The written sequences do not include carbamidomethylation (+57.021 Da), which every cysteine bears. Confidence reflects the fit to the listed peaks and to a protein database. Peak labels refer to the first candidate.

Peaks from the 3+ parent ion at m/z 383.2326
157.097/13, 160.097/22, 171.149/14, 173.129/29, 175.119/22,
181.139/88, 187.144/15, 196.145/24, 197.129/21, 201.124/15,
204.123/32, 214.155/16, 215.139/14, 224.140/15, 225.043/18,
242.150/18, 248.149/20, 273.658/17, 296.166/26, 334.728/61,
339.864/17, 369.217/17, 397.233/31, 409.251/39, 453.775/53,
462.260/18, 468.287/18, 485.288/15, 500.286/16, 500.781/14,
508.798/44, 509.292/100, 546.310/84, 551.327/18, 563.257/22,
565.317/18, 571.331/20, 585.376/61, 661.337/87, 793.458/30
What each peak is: y8-17(2+) (509.292), y1 (181.139), y5 (661.337), y4 (546.310), y7(2+) (453.775), y8-18(2+) (508.798), y3 (409.251), y6(2+) (397.233), y6 (793.458), y2 (296.166), b2 (242.150), y4(2+) (273.658), a2 (214.155), b2-18 (224.140)
Hits:
- IQLK(+4)DHIDR(+6) (prob. 99%)
Modified residues: a SILAC label on K4 and a heavy SILAC label on R9
Elemental formula: C43[13C]6H80[2H]4N16O15
Theoretical neutral mass: 1146.6754 Da
Backbone bonds with an ion: 7 of 8

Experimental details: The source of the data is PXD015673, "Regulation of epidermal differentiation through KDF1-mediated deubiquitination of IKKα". The biological source of the sample is Homo sapiens. Experimental condition: material: keratinocytes; treatment: calcium shift; time: 24 h after calcium shift; extract: tandem affinity purification (Ni-NTA and anti-HA); silac mix: heavy HA-His6-KDF1 transfected vs light control. MS used: Q Exactive.